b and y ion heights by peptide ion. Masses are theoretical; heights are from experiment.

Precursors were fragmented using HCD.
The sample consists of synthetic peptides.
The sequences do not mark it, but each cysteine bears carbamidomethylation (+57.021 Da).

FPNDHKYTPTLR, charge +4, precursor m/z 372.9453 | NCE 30
175.119,56 "y1"
243.655,29 "y4(2+)"
245.128,7 "b2"
288.203,71 "y2"
370.180,2 "b6(2+)"
389.251,80 "y3"
447.902,12 "y11(3+)"
474.198,3 "b4"
486.303,100 "y4"
508.288,12 "y8(2+)"
587.351,19 "y5"
611.257,4 "b5"
622.823,12 "y10(2+)"
750.414,27 "y6"
878.509,8 "y7"

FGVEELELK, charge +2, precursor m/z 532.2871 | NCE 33
147.113,14 "y1"
205.097,65 "b2"
260.197,28 "y2"
304.166,11 "b3"
389.239,11 "y3"
430.242,7 "y7(2+)"
433.208,4 "b4"
502.324,18 "y4"
562.251,2 "b5"
631.366,36 "y5"
675.335,1 "b6"
760.409,96 "y6"
804.377,2 "b7"
859.477,41 "y7"
916.499,100 "y8"

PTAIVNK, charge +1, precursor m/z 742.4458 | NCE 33
147.113,7 "y1"
199.108,12 "b2"
261.156,31 "y2"
270.145,95 "b3"
360.224,44 "y3"
383.229,100 "b4"
473.308,15 "y4"
482.297,37 "b5"
544.345,15 "y5"
596.340,9 "b6"
645.393,5 "y6"

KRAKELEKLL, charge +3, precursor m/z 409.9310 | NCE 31
132.102,85 "y1"
242.671,9 "b4(2+)"
245.186,18 "y2"
285.203,4 "b2"
307.193,19 "b5(2+)"
308.207,4 "y5(2+)"
356.240,20 "b3"
363.735,15 "b6(2+)"
373.281,18 "y3"
428.256,29 "b7(2+)"
436.776,9 "y7(2+)"
472.295,2 "y8(2+)"
492.303,100 "b8(2+)"
502.324,20 "y4"
548.846,76 "b9(2+)"
550.345,11 "y9(2+)"
613.378,16 "b5"
615.408,9 "y5"
726.462,12 "b6"
744.450,2 "y6"
855.505,33 "b7"
872.545,6 "y7"
983.600,2 "b8"